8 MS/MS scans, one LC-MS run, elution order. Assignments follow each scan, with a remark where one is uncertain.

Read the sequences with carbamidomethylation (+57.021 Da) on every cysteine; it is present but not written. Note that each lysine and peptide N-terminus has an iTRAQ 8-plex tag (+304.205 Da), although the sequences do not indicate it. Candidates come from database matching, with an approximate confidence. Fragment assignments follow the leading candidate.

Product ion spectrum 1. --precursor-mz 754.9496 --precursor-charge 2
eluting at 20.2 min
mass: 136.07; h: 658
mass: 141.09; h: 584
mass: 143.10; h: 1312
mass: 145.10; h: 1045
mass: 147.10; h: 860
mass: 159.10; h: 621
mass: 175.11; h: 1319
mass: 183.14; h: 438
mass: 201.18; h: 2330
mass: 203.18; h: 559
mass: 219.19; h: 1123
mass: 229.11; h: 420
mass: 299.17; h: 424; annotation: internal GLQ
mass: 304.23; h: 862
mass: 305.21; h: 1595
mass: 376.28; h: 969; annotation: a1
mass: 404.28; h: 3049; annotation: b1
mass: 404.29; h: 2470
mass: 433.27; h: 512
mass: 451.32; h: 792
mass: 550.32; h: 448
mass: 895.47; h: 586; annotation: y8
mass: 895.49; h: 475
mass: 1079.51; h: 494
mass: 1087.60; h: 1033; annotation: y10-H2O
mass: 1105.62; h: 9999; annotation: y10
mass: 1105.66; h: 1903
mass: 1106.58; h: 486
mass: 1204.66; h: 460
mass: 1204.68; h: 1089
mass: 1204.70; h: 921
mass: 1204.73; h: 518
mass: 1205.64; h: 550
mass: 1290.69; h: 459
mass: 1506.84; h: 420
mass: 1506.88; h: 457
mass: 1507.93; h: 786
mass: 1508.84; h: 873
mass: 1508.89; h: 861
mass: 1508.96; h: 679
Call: VPISTGLQYAR, probability 60%

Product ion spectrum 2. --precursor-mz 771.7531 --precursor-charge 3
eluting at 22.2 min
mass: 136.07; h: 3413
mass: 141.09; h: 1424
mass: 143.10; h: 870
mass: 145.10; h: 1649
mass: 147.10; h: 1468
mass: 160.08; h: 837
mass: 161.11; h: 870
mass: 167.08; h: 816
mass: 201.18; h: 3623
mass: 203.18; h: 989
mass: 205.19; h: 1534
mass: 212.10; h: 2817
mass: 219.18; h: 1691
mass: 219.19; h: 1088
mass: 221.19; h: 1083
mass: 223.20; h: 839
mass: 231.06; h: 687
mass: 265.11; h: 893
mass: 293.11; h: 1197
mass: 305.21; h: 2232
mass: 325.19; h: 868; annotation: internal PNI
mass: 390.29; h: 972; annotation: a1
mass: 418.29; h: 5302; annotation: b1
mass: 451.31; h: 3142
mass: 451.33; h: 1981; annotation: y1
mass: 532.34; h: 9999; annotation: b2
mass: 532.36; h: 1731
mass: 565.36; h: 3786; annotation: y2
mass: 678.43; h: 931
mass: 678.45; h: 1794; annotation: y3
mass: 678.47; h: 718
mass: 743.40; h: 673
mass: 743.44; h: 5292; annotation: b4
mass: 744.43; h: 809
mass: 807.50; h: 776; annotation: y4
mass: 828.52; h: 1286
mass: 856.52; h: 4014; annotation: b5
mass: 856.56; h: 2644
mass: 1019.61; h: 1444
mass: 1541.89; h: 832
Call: LNPNIYEDDQELNK, probability 99%
Modifications: only the fixed ones
Theoretical neutral mass: 2312.2110 Da

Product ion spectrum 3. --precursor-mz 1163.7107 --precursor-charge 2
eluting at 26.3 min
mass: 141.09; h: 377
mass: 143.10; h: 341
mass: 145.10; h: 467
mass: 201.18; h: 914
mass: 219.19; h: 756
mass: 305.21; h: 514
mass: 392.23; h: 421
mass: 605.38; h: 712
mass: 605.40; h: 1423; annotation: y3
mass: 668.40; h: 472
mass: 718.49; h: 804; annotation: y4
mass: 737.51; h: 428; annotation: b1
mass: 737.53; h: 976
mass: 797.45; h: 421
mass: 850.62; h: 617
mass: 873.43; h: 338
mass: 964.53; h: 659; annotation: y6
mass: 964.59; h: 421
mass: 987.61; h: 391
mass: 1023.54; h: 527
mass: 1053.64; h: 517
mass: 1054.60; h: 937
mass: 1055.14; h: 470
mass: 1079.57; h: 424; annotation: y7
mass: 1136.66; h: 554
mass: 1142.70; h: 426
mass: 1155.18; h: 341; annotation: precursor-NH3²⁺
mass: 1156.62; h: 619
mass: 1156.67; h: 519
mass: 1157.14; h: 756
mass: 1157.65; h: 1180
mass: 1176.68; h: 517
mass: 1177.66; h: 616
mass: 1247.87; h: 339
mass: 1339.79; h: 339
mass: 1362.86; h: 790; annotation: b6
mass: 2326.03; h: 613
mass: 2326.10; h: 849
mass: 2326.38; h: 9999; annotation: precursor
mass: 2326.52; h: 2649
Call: KIHLFDMDIPGK, probability 90%
Modifications: only the fixed ones
Theoretical neutral mass: 2325.3647 Da

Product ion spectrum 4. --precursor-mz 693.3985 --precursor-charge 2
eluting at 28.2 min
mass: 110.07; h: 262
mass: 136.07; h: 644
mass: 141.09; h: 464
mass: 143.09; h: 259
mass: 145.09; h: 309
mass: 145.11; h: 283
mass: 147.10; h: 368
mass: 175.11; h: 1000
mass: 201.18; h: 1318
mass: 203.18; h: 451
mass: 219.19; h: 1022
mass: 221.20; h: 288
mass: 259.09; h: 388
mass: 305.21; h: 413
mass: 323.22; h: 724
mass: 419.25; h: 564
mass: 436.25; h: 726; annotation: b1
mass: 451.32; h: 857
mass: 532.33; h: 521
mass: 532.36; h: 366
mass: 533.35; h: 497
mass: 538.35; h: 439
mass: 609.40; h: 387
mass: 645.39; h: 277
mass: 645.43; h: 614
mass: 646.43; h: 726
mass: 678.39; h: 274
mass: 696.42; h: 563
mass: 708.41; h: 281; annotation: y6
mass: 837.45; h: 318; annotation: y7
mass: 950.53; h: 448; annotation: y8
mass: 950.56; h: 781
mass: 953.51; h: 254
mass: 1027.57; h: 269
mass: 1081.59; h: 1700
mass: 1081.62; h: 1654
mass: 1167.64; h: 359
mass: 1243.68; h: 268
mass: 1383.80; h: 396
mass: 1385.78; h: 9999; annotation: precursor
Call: MLESYVIAR, probability 90%
Modifications: only the fixed ones
Theoretical neutral mass: 1384.7691 Da

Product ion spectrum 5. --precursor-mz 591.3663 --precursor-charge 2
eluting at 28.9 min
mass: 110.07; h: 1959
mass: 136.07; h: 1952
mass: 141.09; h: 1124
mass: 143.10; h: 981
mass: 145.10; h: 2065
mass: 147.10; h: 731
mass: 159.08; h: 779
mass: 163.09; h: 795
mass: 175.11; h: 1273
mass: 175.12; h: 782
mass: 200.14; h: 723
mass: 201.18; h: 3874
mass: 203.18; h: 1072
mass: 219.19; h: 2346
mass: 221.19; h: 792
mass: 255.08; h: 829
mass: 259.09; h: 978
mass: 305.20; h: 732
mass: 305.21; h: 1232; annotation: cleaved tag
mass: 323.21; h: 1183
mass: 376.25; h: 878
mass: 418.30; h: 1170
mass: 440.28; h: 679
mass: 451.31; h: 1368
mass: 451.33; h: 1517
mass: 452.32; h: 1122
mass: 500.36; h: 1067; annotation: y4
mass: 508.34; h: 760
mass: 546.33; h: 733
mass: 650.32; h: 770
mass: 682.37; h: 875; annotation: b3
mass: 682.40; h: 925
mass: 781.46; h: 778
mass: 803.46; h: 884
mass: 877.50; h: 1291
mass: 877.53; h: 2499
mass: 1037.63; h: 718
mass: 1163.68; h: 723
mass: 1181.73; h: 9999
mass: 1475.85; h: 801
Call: TFEVLLR, probability 60%

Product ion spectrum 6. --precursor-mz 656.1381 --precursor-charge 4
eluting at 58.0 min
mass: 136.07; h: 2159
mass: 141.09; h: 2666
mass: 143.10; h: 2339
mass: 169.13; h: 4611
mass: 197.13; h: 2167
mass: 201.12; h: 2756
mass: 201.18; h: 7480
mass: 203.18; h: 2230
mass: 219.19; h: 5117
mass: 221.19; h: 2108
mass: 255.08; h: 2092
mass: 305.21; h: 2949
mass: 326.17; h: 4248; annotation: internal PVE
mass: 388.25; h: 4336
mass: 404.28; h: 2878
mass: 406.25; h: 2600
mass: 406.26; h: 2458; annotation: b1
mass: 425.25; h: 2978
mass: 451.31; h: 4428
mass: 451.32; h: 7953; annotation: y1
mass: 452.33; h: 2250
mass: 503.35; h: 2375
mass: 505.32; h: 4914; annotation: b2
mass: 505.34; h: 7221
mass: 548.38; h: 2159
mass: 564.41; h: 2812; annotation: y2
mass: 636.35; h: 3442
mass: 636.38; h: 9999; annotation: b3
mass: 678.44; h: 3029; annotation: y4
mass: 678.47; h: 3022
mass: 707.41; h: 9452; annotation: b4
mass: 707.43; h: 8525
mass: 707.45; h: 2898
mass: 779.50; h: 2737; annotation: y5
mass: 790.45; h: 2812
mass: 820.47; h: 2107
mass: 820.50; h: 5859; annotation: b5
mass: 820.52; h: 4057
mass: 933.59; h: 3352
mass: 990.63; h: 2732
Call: TVMAILGPVEVVDDVTGGLK, probability 90%
Modifications: only the fixed ones
Theoretical neutral mass: 2620.4971 Da

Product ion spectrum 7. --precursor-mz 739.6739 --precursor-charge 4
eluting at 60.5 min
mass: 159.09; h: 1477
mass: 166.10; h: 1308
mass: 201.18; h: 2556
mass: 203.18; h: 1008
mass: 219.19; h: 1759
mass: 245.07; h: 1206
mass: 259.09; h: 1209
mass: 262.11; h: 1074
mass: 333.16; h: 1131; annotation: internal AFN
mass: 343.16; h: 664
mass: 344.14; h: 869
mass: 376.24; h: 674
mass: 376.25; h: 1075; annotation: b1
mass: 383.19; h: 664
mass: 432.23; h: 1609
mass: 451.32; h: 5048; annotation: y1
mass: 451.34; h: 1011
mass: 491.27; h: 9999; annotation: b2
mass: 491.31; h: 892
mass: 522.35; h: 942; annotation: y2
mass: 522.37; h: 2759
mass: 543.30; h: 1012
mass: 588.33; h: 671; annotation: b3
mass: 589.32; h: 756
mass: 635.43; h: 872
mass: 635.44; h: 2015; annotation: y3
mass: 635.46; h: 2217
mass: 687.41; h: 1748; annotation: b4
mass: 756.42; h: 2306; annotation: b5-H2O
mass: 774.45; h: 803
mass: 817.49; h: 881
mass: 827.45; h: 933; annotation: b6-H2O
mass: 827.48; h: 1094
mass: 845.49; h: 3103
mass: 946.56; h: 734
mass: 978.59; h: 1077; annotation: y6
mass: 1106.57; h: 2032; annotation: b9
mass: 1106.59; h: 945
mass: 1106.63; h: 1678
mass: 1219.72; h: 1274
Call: ADPVSAFGGIVAFNVEVDEVLAK, probability 90%
Modifications: only the fixed ones
Theoretical neutral mass: 2954.6214 Da

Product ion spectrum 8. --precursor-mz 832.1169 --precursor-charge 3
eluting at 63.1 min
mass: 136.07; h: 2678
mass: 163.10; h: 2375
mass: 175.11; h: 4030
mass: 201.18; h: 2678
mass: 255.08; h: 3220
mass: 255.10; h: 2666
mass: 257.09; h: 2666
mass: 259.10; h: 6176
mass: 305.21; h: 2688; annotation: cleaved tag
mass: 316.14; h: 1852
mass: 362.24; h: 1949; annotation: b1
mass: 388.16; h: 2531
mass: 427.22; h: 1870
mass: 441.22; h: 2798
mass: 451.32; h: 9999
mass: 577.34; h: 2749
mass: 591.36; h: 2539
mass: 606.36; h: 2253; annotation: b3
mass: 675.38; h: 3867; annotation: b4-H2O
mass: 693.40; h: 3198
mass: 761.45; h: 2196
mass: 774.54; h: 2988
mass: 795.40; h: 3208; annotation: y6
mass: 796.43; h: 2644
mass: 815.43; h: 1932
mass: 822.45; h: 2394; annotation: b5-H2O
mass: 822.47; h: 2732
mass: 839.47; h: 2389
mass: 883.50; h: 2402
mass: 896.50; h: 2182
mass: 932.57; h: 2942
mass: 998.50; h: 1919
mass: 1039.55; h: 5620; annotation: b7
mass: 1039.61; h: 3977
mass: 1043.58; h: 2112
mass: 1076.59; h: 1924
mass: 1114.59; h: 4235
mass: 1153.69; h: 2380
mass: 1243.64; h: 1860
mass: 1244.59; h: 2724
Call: GPFSFAQLVEAFTYLETNR, probability 60%

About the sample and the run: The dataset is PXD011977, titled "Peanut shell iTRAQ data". Sample organism: Arachis hypogaea. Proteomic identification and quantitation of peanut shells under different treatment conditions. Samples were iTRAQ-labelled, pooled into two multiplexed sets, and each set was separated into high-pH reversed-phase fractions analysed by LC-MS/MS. Conditions of this sample: run type: fraction series; material: shell; extract: high-pH reversed-phase peptide fraction; itraq channels: mixed treatment conditions. Protease for the digest: trypsin. Mass spectrometer: TripleTOF 5600.